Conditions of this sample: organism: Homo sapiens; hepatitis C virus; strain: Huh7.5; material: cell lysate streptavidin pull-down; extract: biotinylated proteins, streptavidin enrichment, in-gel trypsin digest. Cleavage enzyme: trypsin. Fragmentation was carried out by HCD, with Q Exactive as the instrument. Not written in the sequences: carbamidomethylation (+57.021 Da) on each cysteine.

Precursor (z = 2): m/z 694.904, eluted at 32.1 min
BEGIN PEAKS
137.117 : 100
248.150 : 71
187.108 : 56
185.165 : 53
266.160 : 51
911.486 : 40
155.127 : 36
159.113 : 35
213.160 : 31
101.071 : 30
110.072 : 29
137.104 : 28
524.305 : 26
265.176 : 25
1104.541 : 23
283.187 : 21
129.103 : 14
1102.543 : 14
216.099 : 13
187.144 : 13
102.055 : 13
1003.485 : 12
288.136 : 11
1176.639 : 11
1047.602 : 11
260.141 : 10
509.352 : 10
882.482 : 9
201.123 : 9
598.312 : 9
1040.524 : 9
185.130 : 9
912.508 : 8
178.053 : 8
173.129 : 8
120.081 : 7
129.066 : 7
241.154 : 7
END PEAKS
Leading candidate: LVEK[Label:13C(6)15N(2)]GETDLIQK[Label:13C(6)15N(2)], 99%
Chemical formula: C48[13C]12H105N11[15N]4O21
Explained intensity: 52%
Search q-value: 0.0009
Precursor neutral mass: 1387.793 Da
Residues the ladder does not order: L1-V2, G5-D8
Fragment annotation: 155.127 = y(1); 283.187 = y(2); 509.352 = y(4); 911.486 = y(8); 1047.602 = y(9); 524.305 = y(9)²⁺; 1176.639 = y(10); 213.160 = b(2); 137.117 = y(1)-H2O; 265.176 = y(2)-H2O; 266.160 = y(2)-NH3; 185.165 = a(2); 101.071 = immonium Q; 102.055 = immonium E